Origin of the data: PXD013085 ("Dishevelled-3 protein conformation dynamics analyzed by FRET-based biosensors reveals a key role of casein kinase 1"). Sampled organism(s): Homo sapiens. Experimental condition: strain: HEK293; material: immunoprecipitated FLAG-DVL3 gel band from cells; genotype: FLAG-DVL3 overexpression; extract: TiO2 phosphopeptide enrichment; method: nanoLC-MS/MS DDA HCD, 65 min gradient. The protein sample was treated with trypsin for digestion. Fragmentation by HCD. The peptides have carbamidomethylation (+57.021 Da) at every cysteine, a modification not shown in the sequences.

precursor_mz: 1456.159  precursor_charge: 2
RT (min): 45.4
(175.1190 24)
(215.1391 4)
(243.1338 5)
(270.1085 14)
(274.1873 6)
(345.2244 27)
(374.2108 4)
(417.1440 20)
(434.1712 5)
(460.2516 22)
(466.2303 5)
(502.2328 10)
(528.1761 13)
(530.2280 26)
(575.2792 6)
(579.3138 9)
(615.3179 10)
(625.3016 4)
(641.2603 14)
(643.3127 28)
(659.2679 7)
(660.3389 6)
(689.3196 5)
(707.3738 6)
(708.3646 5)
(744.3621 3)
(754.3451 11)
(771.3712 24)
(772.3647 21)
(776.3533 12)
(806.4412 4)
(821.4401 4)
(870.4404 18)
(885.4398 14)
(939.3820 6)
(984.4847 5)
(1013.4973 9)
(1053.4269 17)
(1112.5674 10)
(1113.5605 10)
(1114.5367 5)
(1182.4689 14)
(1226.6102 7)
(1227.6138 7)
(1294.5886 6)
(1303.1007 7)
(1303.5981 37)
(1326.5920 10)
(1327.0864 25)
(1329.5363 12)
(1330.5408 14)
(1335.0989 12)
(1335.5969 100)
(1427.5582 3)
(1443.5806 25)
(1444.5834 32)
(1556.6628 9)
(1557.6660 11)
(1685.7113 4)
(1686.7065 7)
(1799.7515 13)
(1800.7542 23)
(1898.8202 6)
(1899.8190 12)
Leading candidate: IEPGDM[Oxidation]LLQVNEINFENM[Dioxidation]SNDDAVR [70%]; or IEP[Oxidation]GDMLLQVNEINFENM[Dioxidation]SNDDAVR [20%]
Positional isomers that this scan does not fully resolve.
Taxon: Homo sapiens; Neutral mass: 2910.303 Da
Ions assigned for the first candidate: 175.1190 (y1), 215.1391 (a2), 243.1338 (b2), 270.1085 (int. PGD), 274.1873 (y2), 345.2244 (y3), 374.2108 (int. M[Oxidation]LL), 417.1440 (int. PGDM[Oxidation]), 460.2516 (y4), 530.2280 (int. PGDM[Oxidation]L), 575.2792 (y5), 641.2603 (b6-H2O), 643.3127 (int. PGDM[Oxidation]LL), 659.2679 (b6), 689.3196 (y6), 754.3451 (b7-H2O), 776.3533 (y7), 821.4401 (b8-CH4SO), 885.4398 (b8), 939.3820 (y8), 1013.4973 (b9), 1053.4269 (y9), 1112.5674 (b10), 1182.4689 (y10), 1226.6102 (b11), 1227.6138 (b11 isotope), 1303.1007 (y23-CH4SO^2), 1326.5920 (y23-NH3^2), 1327.0864 (y23-NH3^2 isotope), 1329.5363 (y11), 1330.5408 (y11 isotope), 1335.0989 (y23^2), 1443.5806 (y12), 1444.5834 (y12 isotope), 1556.6628 (y13), 1557.6660 (y13 isotope), 1685.7113 (y14), 1686.7065 (y14 isotope), 1799.7515 (y15), 1800.7542 (y15 isotope), 1898.8202 (y16), 1899.8190 (y16 isotope)